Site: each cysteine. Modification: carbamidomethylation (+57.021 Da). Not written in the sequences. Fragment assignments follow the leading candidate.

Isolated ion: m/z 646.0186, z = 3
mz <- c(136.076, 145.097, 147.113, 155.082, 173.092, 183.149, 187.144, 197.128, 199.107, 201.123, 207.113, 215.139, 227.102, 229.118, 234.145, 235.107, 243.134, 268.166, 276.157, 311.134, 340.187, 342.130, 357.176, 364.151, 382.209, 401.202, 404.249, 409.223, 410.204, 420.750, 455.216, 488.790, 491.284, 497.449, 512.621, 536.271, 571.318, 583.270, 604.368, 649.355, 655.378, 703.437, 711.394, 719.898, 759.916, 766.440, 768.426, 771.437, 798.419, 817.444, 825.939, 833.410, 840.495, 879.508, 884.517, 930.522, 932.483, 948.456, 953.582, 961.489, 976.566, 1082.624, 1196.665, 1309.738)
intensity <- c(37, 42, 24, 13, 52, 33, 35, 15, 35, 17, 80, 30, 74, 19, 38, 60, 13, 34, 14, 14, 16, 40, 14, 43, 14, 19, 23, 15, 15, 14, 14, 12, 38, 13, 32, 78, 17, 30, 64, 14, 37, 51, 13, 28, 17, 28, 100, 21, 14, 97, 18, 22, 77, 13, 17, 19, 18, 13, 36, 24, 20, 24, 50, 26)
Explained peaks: {"147.113": "y1 +K", "234.145": "y2 +S", "404.249": "y4 +GL", "491.284": "y5 +S", "604.368": "y6 +L", "703.437": "y7 +V", "840.495": "y8 +H", "420.750": "y8^2+", "953.582": "y9 +I", "1082.624": "y10 +E", "1196.665": "y11 +N", "1309.738": "y12 +L", "655.378": "y12^2+", "719.898": "y13^2+ +E", "768.426": "y14^2+ +P", "825.939": "y15^2+ +D", "173.092": "b2 +AT", "401.202": "b4 +ID", "711.394": "y13-NH3^2+", "759.916": "y14-NH3^2+", "155.082": "b2-H2O", "268.166": "b3-H2O", "145.097": "a2", "187.144": "int. TI-CO", "197.128": "int. TI-H2O", "199.107": "int. PE-CO", "201.123": "int. LS", "215.139": "int. TI", "227.102": "int. PE", "229.118": "int. ID", "243.134": "int. EL", "340.187": "int. PEL", "342.130": "int. DPE", "357.176": "int. ELN", "455.216": "int. IDPE", "583.270": "int. PELNE"}
Likeliest peptide: ATIDPELNEIHVLSGLSK
Match confidence: confident
PTMs: none | Chemical formula: C85H142N22O29 | Bonds covered: 15 of 17 | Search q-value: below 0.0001 | Protein: Muskelin (MKLN1, Q9UL63) | Location: 518-535 | Taxon: Homo sapiens

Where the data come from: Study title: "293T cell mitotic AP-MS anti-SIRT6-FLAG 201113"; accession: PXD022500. Sample origin: Homo sapiens. The sample: strain: HEK293T; material: cells; treatment: paclitaxel (mitotic arrest); time: mitosis; medium: DMEM with 10% fetal bovine serum; extract: anti-FLAG immunoprecipitation, in-gel digest. Proteolytic enzyme: trypsin. Peptides were fragmented with HCD and the spectra were recorded on Q Exactive HF.